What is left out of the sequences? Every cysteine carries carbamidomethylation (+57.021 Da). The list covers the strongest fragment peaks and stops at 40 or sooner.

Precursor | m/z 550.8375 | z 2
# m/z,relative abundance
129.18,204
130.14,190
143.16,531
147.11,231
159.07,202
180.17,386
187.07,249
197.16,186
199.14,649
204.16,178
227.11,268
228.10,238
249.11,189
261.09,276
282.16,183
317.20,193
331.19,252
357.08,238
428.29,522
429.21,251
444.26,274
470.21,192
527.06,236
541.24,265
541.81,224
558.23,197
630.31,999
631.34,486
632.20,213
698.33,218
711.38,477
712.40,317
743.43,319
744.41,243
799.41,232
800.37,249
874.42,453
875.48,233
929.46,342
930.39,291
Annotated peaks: y1 +K 147.11 | y2 +G 204.16 | y3 +I 317.20 | y9 874.42 | b2 +LL 227.11 | y1-H2O 129.18 | y2-NH3 187.07 | y8-H2O 799.41 | y8-NH3 800.37 | a2 199.14 | precursor-H2O++ 541.81 | y9 iso1 875.48
Ranked matches:
* LLGSSVQVIGK [90%]
Mods: none; Precursor error: +0.3 ppm; Share of listed intensity explained: 28%; Cleavages seen: 4 of 10; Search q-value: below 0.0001; Protein: Lipid-A-disaccharide synthase (Tery_2222, Q112X3); Stretches of unproven order: G3-V8

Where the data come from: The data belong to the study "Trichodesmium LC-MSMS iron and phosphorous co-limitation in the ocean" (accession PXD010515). Source organism: Trichodesmium erythraeum IMS101. The sample: strain: IMS101. The proteins had been digested by trypsin. The instrument in this experiment was Orbitrap Fusion. MS2 resolution: low (0.5 m/z tolerance).